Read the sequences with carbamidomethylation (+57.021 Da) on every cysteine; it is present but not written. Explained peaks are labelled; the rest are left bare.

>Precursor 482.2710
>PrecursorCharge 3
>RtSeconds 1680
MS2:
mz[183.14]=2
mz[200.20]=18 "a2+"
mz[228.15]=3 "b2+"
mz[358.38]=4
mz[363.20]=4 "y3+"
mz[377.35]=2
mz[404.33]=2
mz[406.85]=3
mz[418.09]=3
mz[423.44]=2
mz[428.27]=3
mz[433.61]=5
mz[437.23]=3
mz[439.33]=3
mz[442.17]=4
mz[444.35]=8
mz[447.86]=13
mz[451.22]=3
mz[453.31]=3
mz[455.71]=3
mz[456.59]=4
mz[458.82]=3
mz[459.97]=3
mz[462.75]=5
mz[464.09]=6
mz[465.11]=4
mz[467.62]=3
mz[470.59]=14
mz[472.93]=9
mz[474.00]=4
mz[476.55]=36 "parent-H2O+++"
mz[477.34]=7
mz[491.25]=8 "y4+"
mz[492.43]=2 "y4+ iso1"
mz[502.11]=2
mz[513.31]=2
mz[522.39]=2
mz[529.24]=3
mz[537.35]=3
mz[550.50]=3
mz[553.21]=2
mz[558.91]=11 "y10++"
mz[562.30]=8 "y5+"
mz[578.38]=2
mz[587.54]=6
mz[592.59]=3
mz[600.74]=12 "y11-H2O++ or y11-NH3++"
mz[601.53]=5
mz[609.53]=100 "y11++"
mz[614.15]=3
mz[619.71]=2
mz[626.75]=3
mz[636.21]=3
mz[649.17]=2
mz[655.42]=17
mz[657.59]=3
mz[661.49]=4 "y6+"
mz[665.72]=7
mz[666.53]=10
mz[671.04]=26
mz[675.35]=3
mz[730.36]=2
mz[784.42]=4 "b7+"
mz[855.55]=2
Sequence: NITQRGNVAKTSR
Confidence: 0.99
Alternative assignments: nothing close
Chemical formula: C58H105N23O20; Calculated mass: 1443.7906 Da; Precursor error: +0.4 ppm; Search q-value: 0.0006; Residues the ladder does not order: N1-I2, Q4-N7, T11-R13

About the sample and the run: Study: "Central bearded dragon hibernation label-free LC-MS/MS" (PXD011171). Species of origin: Pogona vitticeps. Digestion of the proteins employed trypsin. The measurements were made on Orbitrap Fusion Lumos. Fragment m/z values are accurate only to about 0.5.